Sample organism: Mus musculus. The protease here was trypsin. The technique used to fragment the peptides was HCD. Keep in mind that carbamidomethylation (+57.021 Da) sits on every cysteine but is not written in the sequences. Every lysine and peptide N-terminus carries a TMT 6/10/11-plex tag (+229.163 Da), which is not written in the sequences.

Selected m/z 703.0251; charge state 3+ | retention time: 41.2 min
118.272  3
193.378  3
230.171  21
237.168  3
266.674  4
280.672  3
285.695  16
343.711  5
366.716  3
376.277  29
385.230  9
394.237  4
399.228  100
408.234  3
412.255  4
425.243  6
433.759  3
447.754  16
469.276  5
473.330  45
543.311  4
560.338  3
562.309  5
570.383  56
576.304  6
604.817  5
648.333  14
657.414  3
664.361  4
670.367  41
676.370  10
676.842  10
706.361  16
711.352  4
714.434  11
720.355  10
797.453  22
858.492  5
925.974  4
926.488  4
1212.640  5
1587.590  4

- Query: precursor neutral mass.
  Applying (m/z − 1.00728) × 3 yields 2106.053 Da.

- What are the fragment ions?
  376.277: y1 +K; 473.330: y2 +P; 237.168: y2++; 570.383: y3 +P; 285.695: y3++; 657.414: y4 +S; 714.434: y5 +G; 858.492: y7 +GS; 1212.640: y11; 560.338: b3 +SRS; 280.672: b3++; 543.311: b3-NH3; 797.453: b6-H3PO4; 399.228: b6-H3PO4++; 447.754: b7-H3PO4++; 576.304: b10-H3PO4++; 604.817: b11-H3PO4++; 648.333: b12-H3PO4++; 676.842: b13-H3PO4++; 720.355: b14-H3PO4++; 670.367: p-H3PO4+++; 230.171: tag ion

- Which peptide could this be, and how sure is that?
  - SRSPGT(ph)PAGEGSGSPPK (prob. 99%)

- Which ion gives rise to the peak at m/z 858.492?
  For m/z 858.492, the assignment is y7: the last 7 residues (GSGSPPK), charge 1+.

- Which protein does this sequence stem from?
  Alpha-adducin (Add1, Q9QYC0), residues 353 to 369.

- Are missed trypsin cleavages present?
  n = 1; after R2.